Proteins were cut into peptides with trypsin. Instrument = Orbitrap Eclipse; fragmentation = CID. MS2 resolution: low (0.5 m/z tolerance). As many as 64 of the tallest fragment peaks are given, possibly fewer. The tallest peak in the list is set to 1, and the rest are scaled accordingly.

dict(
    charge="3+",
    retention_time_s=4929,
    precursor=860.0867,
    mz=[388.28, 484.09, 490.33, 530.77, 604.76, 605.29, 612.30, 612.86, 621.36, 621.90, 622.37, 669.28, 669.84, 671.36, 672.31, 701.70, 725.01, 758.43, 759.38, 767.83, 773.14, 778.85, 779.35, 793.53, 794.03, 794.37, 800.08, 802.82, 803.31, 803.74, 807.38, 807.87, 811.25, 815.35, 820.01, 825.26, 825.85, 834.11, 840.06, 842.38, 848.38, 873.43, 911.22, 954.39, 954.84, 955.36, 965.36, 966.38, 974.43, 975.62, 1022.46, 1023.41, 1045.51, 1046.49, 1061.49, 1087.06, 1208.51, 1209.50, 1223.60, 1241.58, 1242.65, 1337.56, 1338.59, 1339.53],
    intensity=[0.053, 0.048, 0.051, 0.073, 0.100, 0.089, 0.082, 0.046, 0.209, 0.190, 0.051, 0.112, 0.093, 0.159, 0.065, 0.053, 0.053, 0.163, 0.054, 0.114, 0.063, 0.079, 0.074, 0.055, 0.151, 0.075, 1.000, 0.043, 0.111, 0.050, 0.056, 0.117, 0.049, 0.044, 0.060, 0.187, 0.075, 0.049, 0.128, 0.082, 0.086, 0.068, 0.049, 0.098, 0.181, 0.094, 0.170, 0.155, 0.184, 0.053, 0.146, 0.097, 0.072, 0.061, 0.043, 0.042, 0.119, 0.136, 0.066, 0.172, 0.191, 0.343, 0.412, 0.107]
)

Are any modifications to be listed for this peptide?
Modified: yes (a TMTpro tag on the N-terminus, carbamidomethylation on C2 and a TMTpro tag on K17).

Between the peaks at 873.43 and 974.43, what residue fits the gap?
For a gap of 101.00, the match is threonine (T), with residue mass 101.05.

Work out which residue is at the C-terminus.
Y, tyrosine.

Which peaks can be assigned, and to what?
1337.56 [b9]; 621.36 [y9++]; 974.43 [y6]; 954.84 [b15++]; 1241.58 [y9]; 965.36 [b6]; 758.43 [y4]; 671.36 [y3]; 794.03 [b12-H2O++]; 1022.46 [b7]; 1208.51 [b8]; 807.87 [y12++]; 767.83 [b11++]; 669.28 [b9++]; 803.31 [b12++]; 604.76 [b8++]; 1023.41 [b7 isotope]; 612.30 [y9-H2O++]; 778.85 [y11++]; 779.35 [b5]; 1045.51 [y7]; 873.43 [y5]; 1223.60 [y9-H2O]; 672.31 [y3 isotope]; 1046.49 [y7 isotope]; 759.38 [y4 isotope]; 975.62 [y6 isotope]

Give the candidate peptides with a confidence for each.
(tmtpro)-AC(cam)ADGWGWEPVATDSGK(tmtpro)Y
Conf.: 99%
Competing matches: none